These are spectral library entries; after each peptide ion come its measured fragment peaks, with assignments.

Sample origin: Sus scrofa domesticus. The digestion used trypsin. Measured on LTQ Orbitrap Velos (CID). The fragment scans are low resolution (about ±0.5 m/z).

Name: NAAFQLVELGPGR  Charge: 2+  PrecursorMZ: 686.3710
(214.93, 17)
(229.27, 13) (a3)
(240.19, 13) (b3-17)
(243.02, 18)
(245.23, 12)
(257.20, 11) (b3)
(276.28, 12)
(285.07, 17)
(312.13, 15)
(327.39, 18)
(328.63, 21)
(345.40, 14)
(355.27, 40)
(357.10, 16)
(359.14, 27)
(359.94, 32)
(361.11, 47)
(367.36, 12)
(373.48, 15)
(375.34, 14)
(386.48, 63) (y4)
(391.47, 16)
(415.29, 10)
(420.22, 12)
(429.39, 89)
(431.15, 100)
(447.20, 11)
(452.11, 11)
(470.84, 27)
(492.42, 12)
(499.33, 58) (y5)
(500.81, 27)
(520.33, 15)
(522.38, 14)
(532.27, 14) (b5)
(554.57, 11)
(558.35, 33) (y10(2+))
(561.74, 15)
(621.16, 28)
(621.79, 32)
(628.46, 96) (y6)
(645.40, 43) (b6)
(653.56, 24)
(708.40, 13)
(727.42, 61) (y7)
(728.66, 24)
(740.52, 13)
(778.95, 23)
(785.52, 14)
(808.32, 16)
(828.45, 12)
(840.68, 26) (y8)
(841.55, 21)
(856.57, 14) (b8-17)
(869.52, 17)
(901.82, 38)
(968.70, 28) (y9)
(969.73, 62)
(976.30, 46)
(986.60, 39) (b9)
(1043.75, 26) (b10)
(1055.71, 14)
(1080.60, 16)
(1115.64, 35) (y10)
P(correct): 0.99

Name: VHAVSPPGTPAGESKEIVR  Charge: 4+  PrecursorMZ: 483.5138
(175.24, 16) (y1)
(185.13, 15)
(209.18, 14) (a2)
(237.31, 31) (b2)
(258.25, 13)
(276.25, 13)
(283.68, 17)
(287.39, 17)
(296.33, 25) (b6(2+))
(362.05, 19)
(362.68, 29)
(366.24, 40) (y6(2+))
(371.43, 15)
(377.32, 18)
(387.52, 14)
(397.16, 13)
(401.82, 15)
(407.26, 13) (b4)
(423.76, 39) (b9(2+))
(427.27, 15)
(433.63, 14)
(437.28, 18)
(438.33, 24)
(439.23, 15)
(440.43, 18)
(441.40, 14)
(446.23, 14)
(447.91, 28)
(452.91, 13)
(454.37, 26)
(455.26, 100)
(456.29, 17)
(457.26, 23)
(494.40, 39) (b5)
(495.29, 17) (b5 isotope)
(516.46, 15) (y4)
(543.32, 39) (y10(2+))
(544.02, 27)
(554.07, 20)
(557.61, 13)
(577.64, 13)
(585.53, 77)
(591.50, 15)
(592.39, 19)
(601.75, 19)
(613.24, 32)
(613.90, 13)
(616.98, 34)
(617.97, 18)
(620.90, 19)
(622.56, 18) (y12(2+))
(624.24, 53)
(625.31, 17)
(640.58, 14)
(650.60, 18)
(659.27, 14)
(661.92, 62)
(662.62, 54)
(665.28, 17)
(671.10, 30) (y13(2+))
(673.87, 25)
(679.47, 15)
(710.83, 18)
(846.59, 16) (b9)
P(correct): 0.99